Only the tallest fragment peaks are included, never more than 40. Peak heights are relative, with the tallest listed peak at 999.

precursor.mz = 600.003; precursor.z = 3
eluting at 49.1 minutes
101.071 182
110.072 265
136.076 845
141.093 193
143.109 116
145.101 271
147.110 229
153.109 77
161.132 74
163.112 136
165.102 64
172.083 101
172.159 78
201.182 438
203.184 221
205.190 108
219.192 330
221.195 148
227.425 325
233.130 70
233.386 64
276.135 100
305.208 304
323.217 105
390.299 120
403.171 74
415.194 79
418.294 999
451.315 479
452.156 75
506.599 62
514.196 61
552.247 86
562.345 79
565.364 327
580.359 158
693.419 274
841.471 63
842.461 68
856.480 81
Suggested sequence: (+304.21)-IFQYTNFEK(+304.21) - 99%
Modifications: an iTRAQ 8-plex tag on the N-terminus and an iTRAQ 8-plex tag on K9
Chemical formula: C71[13C]14H128N18[15N]2O22
Intensity explained: 51%
Bond coverage: 7 of 8
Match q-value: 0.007
Protein: Geranylgeranyl transferase type-1 subunit beta (PGGT1B, A0A452G303)
Residues: 285-293
Protein's organism: Capra hircus
Measured neutral mass: 1796.987 Da
Order not fixed by the main ion series: N6-F7
Annotated peaks:
101.071 182 = imm Q
110.072 265 = n/a
136.076 845 = imm Y
141.093 193 = n/a
143.109 116 = n/a
145.101 271 = n/a
147.110 229 = n/a
153.109 77 = n/a
161.132 74 = n/a
163.112 136 = n/a
165.102 64 = n/a
172.083 101 = n/a
172.159 78 = n/a
201.182 438 = n/a
203.184 221 = n/a
205.190 108 = n/a
219.192 330 = n/a
221.195 148 = n/a
227.425 325 = n/a
233.130 70 = n/a
233.386 64 = n/a
276.135 100 = FQ internal
305.208 304 = intact tag
323.217 105 = n/a
390.299 120 = a1
403.171 74 = n/a
415.194 79 = n/a
418.294 999 = b1
451.315 479 = y1
452.156 75 = n/a
506.599 62 = n/a
514.196 61 = n/a
552.247 86 = n/a
562.345 79 = y2-18
565.364 327 = b2
580.359 158 = y2
693.419 274 = b3
841.471 63 = y4
842.461 68 = n/a
856.480 81 = b4

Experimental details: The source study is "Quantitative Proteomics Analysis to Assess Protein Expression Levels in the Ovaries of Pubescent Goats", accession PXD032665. The sample is from Capra hircus. Recorded for this sample: strain: Anhui white goat; material: ovary; itraq mix: prepubertal and pubertal ovaries. The digestion used trypsin. Instrument used: Q Exactive HF.